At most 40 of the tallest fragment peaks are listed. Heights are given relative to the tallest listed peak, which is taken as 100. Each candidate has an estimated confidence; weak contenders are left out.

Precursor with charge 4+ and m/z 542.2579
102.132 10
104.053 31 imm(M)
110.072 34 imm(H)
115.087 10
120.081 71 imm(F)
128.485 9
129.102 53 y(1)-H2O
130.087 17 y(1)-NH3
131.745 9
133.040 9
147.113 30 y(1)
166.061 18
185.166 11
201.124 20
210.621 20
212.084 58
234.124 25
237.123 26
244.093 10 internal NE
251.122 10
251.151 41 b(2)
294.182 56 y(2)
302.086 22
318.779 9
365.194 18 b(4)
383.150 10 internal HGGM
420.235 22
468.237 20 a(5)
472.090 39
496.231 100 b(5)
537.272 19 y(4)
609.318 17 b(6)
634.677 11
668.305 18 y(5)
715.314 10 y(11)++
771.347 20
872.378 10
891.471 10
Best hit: IHGGMIQEDRFDVMNEFK, probability 99%
Molecular formula: C94H144N26O29S2; Mass error: -0.4 ppm; Intensity explained: 60%; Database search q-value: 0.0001; Protein: ATP-dependent RNA helicase DbpA (dbpA, P42305); Taxon: Bacillus subtilis; Precursor neutral mass: 2165.002 Da; Order taken from the database: I1-H2, E8-V13, N15-E16

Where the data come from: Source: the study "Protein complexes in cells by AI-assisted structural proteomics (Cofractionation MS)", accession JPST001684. Organism: Bacillus subtilis subsp. subtilis str. 168. Experimental condition: strain: 168. Cleaved with trypsin. What were the spectra measured on? Q Exactive.